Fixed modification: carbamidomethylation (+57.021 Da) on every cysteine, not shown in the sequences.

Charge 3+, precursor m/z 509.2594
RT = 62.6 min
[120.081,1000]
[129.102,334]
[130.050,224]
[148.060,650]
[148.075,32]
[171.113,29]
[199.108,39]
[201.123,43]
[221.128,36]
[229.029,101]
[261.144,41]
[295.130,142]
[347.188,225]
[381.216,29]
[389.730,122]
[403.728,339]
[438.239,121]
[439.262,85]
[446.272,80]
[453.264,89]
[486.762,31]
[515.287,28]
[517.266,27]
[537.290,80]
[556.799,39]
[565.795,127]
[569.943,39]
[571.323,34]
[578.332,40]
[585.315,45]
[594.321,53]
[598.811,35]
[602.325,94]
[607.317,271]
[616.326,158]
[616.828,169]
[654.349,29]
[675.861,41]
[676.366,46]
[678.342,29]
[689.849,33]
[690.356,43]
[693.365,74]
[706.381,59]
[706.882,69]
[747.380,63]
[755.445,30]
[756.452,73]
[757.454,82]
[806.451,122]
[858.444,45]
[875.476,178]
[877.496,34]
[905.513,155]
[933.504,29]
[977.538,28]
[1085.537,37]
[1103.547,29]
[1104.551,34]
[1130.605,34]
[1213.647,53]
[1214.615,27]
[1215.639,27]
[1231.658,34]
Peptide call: KGAFSRLDPTGTFE - highly likely, 90%
Chemical formula: C68H104N18O22 | Calculated monoisotopic mass: 1524.7573 Da | Cleavages seen: 6 of 13 | Measured neutral mass: 1524.756 Da | Order taken from the database: K1-D8
Matched peaks:
- 120.081: b3-H2O^2
- 130.050: y1-H2O
- 148.060: y1
- 171.113: PT-CO internal
- 199.108: PT internal
- 295.130: y2
- 438.239: b8^2
- 486.762: b9^2
- 537.290: b10^2
- 556.799: b11-H2O^2
- 565.795: b11^2
- 607.317: b12-H2O^2
- 616.326: b12^2
- 616.828: b12^2 isotope
- 689.849: b13^2
- 690.356: b13^2 isotope
- 858.444: b8-NH3
- 875.476: b8
- 1104.551: y10-H2O
- 1130.605: b11
- 1213.647: b12-H2O
- 1214.615: b12-NH3
- 1231.658: b12

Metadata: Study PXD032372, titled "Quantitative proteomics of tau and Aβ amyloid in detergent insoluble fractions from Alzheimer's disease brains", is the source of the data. Derived from Homo sapiens. Experimental condition: material: frontal cortex; clinical group: Alzheimer's disease. Enzyme: Lys-N. Run on Orbitrap Eclipse, fragmented with HCD.